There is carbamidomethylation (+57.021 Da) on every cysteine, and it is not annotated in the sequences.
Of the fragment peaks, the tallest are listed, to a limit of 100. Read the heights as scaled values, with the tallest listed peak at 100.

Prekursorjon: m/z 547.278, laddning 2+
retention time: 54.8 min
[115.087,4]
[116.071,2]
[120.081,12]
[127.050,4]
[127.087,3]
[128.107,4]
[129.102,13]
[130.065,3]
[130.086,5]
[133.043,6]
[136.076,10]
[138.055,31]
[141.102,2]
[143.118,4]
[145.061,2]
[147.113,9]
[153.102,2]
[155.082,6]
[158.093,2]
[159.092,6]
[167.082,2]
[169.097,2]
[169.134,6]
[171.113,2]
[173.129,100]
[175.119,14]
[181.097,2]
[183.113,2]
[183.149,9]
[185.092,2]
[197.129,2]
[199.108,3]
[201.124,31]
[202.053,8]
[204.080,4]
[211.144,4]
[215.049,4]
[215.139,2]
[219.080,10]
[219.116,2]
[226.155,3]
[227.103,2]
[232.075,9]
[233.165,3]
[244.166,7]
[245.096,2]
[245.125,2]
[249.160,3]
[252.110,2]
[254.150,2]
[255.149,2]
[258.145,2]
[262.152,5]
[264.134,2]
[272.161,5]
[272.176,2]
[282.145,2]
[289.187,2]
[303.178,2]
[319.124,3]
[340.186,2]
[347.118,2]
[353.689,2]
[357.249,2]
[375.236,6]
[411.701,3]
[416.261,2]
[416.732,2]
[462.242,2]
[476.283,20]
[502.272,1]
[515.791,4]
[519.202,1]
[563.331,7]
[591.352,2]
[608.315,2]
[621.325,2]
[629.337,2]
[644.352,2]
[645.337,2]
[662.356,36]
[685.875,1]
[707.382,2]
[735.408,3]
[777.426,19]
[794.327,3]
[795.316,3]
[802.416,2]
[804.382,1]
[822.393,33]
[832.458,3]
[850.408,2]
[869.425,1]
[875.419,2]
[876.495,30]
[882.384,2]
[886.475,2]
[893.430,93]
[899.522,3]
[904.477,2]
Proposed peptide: SIACWTLSR (confidence 99%)
Mods: only the fixed ones
Monoisotopic mass: 1092.5386 Da
Explained intensity: 57%
Backbone bonds with an ion: 7 of 8
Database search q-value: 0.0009
Protein: Transportin-2 (TNPO2, O14787)
Protein positions: 453-461
Organism: Homo sapiens
Assignments: 133.043 immonium C(cam); 158.093 y1-NH3; 159.092 immonium W; 173.129 a2; 175.119 y1; 183.113 b2-H2O; 197.129 internal TL-H2O; 201.124 b2; 204.080 internal AC-CO; 215.139 internal TL; 232.075 internal AC; 244.166 a3; 245.125 y2-NH3; 254.150 b3-H2O; 262.152 y2; 272.161 b3; 319.124 internal CW-CO; 347.118 internal CW; 375.236 y3; 411.701 y6^2; 476.283 y4; 519.202 internal ACWT; 644.352 y5-H2O; 645.337 y5-NH3; 662.356 y5; 804.382 y6-H2O; 822.393 y6; 875.419 y7-H2O; 893.430 y7

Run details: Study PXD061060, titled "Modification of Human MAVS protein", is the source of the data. Biological source: Homo sapiens. Recorded for this sample: strain: HEK293; material: immunoprecipitated MAVS protein gel band; genotype: MAVS overexpression (plasmid transfection); time: 24 h after transfection; extract: MAVS immunoprecipitation, in-gel trypsin digest. Digested with trypsin. Spectra were recorded on Orbitrap Exploris 480 using HCD fragmentation.